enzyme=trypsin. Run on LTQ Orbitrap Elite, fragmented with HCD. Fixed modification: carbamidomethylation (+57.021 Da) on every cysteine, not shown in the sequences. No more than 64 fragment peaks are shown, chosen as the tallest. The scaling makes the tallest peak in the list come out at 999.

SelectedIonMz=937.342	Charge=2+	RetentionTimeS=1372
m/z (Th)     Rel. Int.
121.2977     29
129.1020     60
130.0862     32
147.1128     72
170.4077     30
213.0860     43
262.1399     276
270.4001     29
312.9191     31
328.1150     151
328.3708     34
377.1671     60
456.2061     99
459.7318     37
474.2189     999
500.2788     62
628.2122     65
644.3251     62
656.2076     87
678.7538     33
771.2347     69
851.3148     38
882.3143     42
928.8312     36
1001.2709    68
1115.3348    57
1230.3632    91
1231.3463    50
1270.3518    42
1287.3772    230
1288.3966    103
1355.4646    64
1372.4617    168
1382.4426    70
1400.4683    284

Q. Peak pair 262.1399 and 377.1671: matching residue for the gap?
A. gap=115.0272; residue=aspartate (D); residue mass=115.0269

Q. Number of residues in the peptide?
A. A total of 17 residues.

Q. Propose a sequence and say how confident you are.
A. GDACDHDDDNDGIPDDK [confident]

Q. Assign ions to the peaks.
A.
| m/z | ion |
|---|---|
| 129.1020 | y1-H2O |
| 130.0862 | y1-NH3 |
| 147.1128 | y1 |
| 213.0860 | int(PD) |
| 262.1399 | y2 |
| 328.1150 | int(PDD) |
| 377.1671 | y3 |
| 456.2061 | y4-H2O |
| 474.2189 | y4 |
| 628.2122 | a6 |
| 644.3251 | y6 |
| 656.2076 | b6 |
| 771.2347 | b7 |
| 851.3148 | y15++ |
| 928.8312 | parent-NH3++ |
| 1115.3348 | b10 |
| 1230.3632 | b11 |
| 1270.3518 | b12-NH3 |
| 1287.3772 | b12 |
| 1372.4617 | a13 |
| 1382.4426 | b13-H2O |
| 1400.4683 | b13 |

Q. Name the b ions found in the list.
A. b6, b7, b10, b11, b12 and b13.

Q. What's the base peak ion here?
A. The peak at m/z 474.2189 is the ion y4, which here means the last 4 residues (PDDK), charge 1+.

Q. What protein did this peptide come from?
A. Thrombospondin-1 (THBS1, P07996), residues 891 to 907.

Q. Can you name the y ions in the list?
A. y1, y2, y3, y4, y6 and y15.